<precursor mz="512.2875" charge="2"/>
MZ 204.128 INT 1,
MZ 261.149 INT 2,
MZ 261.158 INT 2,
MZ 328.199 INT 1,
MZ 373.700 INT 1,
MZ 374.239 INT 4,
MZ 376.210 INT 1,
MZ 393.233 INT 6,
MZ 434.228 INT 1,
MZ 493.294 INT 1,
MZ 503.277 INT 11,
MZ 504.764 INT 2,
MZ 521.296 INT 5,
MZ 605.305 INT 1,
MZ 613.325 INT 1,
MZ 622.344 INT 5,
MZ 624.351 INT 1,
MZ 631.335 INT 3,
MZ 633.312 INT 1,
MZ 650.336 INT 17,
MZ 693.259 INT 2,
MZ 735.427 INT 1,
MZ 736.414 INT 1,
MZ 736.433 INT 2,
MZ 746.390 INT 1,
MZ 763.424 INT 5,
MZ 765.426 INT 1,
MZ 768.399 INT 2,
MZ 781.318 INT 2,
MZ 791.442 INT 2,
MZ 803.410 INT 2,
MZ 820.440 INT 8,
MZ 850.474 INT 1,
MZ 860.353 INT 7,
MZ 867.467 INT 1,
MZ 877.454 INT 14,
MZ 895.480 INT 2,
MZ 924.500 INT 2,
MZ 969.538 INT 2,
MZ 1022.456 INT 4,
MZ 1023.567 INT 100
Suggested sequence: RVHQELGGK (prob. 0.99)
Calculated mass: 1022.5621 Da
Intensity explained: 84%
Bonds covered: 8 of 8
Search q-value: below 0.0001
Source protein: Aldehyde dehydrogenase (CCNA_00424, A0A0H3C6U9)
Taxon: Caulobacter vibrioides
Order not fixed by the main ion series: none
Annotated peaks:
ion	m/z
b4^2	261.149
y3	261.158
b6-17^2	373.700
y4	374.239
b3-17	376.210
b3	393.233
y5	503.277
b4	521.296
y6-18	613.325
a5	622.344
y6	631.335
b5-17	633.312
b5	650.336
a6	735.427
b6-17	746.390
b6	763.424
y7	768.399
b7-17	803.410
b7	820.440
y8	867.467
b8	877.454
precursor	1023.567

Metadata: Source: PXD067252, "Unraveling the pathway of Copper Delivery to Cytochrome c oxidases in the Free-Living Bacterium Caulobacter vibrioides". Source species: Caulobacter vibrioides NA1000. Experimental condition: strain: NA1000; material: whole cells. Protein cleavage by trypsin. Measured on timsTOF Pro.